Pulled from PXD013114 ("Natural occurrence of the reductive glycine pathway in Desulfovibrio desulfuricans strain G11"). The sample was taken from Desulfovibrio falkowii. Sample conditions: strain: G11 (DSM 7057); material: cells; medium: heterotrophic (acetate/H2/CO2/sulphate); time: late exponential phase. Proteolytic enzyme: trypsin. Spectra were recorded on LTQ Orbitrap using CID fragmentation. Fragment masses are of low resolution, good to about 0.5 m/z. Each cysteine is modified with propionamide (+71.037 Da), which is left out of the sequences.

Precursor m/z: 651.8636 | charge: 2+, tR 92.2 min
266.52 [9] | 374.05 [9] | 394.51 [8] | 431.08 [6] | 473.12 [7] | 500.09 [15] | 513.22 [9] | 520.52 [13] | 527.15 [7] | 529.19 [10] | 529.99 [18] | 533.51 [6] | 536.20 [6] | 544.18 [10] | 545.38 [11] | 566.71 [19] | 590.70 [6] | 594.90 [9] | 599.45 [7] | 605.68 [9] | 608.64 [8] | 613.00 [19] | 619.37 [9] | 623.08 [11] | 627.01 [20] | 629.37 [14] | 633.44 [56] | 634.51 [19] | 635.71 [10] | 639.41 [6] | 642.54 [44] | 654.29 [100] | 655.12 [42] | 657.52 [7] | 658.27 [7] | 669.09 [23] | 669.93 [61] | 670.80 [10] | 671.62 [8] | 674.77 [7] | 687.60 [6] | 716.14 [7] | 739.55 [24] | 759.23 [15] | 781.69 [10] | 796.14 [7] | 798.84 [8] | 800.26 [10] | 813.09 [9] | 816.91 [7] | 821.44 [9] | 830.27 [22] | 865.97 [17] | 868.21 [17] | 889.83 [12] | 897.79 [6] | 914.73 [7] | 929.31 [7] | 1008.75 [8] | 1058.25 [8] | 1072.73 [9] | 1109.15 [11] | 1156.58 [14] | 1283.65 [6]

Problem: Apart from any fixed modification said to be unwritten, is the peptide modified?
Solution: Negative.

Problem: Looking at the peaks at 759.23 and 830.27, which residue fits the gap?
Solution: The difference is 71.04, which corresponds to alanine (A), residue mass 71.04.

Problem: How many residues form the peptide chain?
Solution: 12 residues long.

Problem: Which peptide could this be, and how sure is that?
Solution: IMEVATIPVMAK [0.99]

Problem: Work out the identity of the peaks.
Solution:
- 374.05: b3
- 431.08: y4-NH3
- 473.12: b4
- 529.99: y10 2+
- 544.18: b5
- 545.38: y5
- 642.54: precursor-H2O 2+
- 658.27: y6
- 759.23: y7
- 830.27: y8
- 929.31: y9
- 1058.25: y10
- 1156.58: b11

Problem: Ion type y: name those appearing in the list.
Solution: y5, y6, y7, y8, y9 and y10.